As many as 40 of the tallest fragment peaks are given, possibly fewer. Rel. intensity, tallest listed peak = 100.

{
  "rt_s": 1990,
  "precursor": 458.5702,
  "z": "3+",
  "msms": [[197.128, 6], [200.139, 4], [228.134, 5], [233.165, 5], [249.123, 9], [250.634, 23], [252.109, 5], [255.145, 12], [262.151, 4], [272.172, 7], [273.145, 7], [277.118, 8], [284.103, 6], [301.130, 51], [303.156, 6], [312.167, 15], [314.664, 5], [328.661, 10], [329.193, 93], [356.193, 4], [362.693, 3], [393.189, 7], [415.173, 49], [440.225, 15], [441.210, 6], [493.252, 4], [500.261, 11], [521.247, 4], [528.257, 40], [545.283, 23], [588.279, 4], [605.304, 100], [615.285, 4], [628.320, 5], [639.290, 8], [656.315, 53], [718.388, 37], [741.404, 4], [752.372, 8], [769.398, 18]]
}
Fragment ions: 200.139 = NI-CO internal, 228.134 = NI internal, 249.123 = FE-CO internal, 252.109 = HN internal, 255.145 = y2-NH3, 272.172 = y2, 277.118 = FE internal, 301.130 = b2, 303.156 = y5^2, 312.167 = y3-NH3, 328.661 = b5^2, 329.193 = y3, 356.193 = NIQ internal, 415.173 = b3, 440.225 = y4-H2O, 441.210 = y4-NH3, 493.252 = HNIQ internal, 500.261 = a4, 528.257 = b4, 588.279 = y5-NH3, 605.304 = y5, 628.320 = a5, 639.290 = b5-NH3, 656.315 = b5, 718.388 = y6, 741.404 = a6, 752.372 = b6-NH3, 769.398 = b6
ID: YHNIQIFEGPR
Estimated probability: 99%
Could also be: nothing close
PTMs: none | Molecular formula: C63H92N18O17 | Theoretical neutral mass: 1372.6888 Da | Precursor mass error: -0.0 ppm | Explained intensity: 86% | Bonds covered: 7 of 10 | Observed mass: 1372.689 Da | Order not fixed by the main ion series: Y1-H2, F7-E8, P10-R11

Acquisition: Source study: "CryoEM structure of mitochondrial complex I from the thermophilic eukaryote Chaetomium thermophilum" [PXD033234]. Sampled organism(s): Thermochaetoides thermophila. Experimental condition: material: purified mitochondrial complex I. The digesting enzyme was trypsin. These are HCD spectra acquired on Orbitrap Fusion Lumos.